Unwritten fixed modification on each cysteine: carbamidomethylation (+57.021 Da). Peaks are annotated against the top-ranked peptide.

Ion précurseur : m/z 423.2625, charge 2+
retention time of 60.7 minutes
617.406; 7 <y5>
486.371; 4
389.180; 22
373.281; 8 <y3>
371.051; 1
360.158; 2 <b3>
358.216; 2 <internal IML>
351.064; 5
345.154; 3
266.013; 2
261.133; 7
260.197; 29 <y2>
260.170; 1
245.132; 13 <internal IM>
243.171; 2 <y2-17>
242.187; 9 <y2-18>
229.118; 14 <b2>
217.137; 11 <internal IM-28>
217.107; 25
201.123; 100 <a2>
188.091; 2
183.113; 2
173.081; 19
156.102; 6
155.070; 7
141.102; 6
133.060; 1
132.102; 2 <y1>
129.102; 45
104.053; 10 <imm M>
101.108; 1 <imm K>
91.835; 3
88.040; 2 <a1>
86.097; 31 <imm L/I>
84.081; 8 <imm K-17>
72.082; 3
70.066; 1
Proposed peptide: DIMLIKL (confidence 90%)
Formula: C39H72N8O10S | Mass error: +1.5 ppm | Bonds covered: 5 of 6 | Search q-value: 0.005 | Specificity: one end was not made by the enzyme

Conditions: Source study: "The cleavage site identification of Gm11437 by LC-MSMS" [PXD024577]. Sample source (organism): Mus musculus. Sample conditions: strain: Sf9 cells; material: purified protein from culture medium (gel band); genotype: expression of mouse Gm11437-FLAG-His; extract: in-gel digestion. Protease used: chymotrypsin. The experiment used Q Exactive as its mass spectrometer.